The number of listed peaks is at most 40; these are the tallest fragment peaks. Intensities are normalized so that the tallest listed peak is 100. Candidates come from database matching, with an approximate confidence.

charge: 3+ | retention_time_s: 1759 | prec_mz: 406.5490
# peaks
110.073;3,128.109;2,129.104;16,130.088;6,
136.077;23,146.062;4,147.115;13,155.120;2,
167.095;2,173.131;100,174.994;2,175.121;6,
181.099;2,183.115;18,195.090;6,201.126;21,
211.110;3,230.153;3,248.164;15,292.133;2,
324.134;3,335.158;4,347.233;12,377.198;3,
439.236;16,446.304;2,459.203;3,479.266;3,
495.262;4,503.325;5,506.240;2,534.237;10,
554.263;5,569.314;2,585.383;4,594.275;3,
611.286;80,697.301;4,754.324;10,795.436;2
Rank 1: EVGHEYGVVTK, 99%
PTMs: none | Formula: C54H84N14O18 | Theoretical neutral mass: 1216.6088 Da | Intensity explained: 36% | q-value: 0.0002 | Neutral mass: 1216.625 Da | Order not shown by the fragments: E1-V2, G3-H4, E5-Y6
Annotated peaks: H immonium at 110.073, y1-18 at 129.104, y1-17 at 130.088, Y immonium at 136.077, y1 at 147.115, a2 at 201.126, b2-18 at 211.110, y2-18 at 230.153, y2 at 248.164, int GHE at 324.134, y3 at 347.233, y4 at 446.304, y9^2 at 495.262, y5 at 503.325, b5-18 at 534.237, b6-18 at 697.301, b7-18 at 754.324, y7 at 795.436

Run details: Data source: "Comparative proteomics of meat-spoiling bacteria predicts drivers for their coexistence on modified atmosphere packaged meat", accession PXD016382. Sample details: material: bacterial cells; medium: meat simulation medium; time: exponential growth phase. Proteins were digested with trypsin. Fragmentation was carried out by HCD, with Q Exactive HF-X as the instrument.